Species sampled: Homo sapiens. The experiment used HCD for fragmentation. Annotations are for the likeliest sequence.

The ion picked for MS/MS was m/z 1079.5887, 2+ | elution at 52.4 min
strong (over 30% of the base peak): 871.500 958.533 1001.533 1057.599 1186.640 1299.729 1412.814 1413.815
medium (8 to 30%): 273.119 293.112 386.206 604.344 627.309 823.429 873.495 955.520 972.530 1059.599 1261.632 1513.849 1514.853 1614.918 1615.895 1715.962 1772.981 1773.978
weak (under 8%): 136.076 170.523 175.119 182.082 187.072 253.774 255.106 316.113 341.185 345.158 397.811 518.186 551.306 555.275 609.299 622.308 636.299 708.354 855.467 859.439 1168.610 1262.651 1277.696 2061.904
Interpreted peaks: 175.119 y1; 604.344 y5; 871.500 y8; 958.533 y9; 1057.599 y10; 1186.640 y11; 1299.729 y12; 1412.814 y13; 1513.849 y14; 1614.918 y15; 1715.962 y16; 1772.981 y17; 273.119 b3; 386.206 b4; 972.530 b10; 255.106 b3-H2O; 627.309 b7-H2O; 955.520 b10-NH3; 341.185 int VSPG; 1413.815 y13 M+1; 1514.853 y14 M+1
Candidate: GSQLGTTTLLEVSPGLSTLQR (high, 99%)
Elemental formula: C92H160N26O33
Theoretical neutral mass: 2157.1641 Da
Precursor error: -0.6 ppm
Bonds covered: 13 of 20
Source protein: Dynein axonemal intermediate chain 2 (DNAI2, Q9GZS0)
Precursor neutral mass: 2157.163 Da
Residues whose order the peaks leave open: G1-Q3, P14-L16, S17-Q20